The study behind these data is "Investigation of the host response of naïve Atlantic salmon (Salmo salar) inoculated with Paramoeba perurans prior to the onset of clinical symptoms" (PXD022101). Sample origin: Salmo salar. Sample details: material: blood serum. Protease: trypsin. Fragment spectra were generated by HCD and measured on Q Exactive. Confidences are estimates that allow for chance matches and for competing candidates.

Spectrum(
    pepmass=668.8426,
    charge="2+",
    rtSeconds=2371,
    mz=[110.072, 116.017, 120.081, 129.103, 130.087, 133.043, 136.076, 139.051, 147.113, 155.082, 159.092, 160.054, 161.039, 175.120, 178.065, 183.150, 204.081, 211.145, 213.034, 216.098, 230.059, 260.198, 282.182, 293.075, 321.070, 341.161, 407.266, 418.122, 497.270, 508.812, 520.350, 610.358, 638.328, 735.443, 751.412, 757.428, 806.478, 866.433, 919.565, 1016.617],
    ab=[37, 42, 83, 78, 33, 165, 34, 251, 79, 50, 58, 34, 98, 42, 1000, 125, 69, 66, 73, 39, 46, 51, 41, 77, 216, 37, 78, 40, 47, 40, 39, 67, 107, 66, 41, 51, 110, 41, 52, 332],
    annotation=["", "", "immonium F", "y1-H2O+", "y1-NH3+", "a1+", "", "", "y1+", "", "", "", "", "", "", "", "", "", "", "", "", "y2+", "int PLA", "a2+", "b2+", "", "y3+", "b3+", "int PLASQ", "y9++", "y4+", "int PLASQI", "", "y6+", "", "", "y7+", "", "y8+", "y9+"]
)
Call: C(cam)C(cam)PLASQIFLK [0.99]
Mods: carbamidomethylation on C1 and carbamidomethylation on C2 | Molecular formula: C59H97N15O16S2 | Calculated monoisotopic mass: 1335.6679 Da | Precursor error: +2.0 ppm | Share of listed intensity explained: 42% | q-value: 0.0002 | Observed mass: 1335.671 Da | Order not shown by the fragments: S6-Q7
Likely interfering peptide: GPWMDLPGPPDR, charge 2, m/z 669.32; its peaks: b2+ 155.082, y1+ 175.120, b3+ 341.161, y6+ 638.328, y7+ 751.412, y8+ 866.433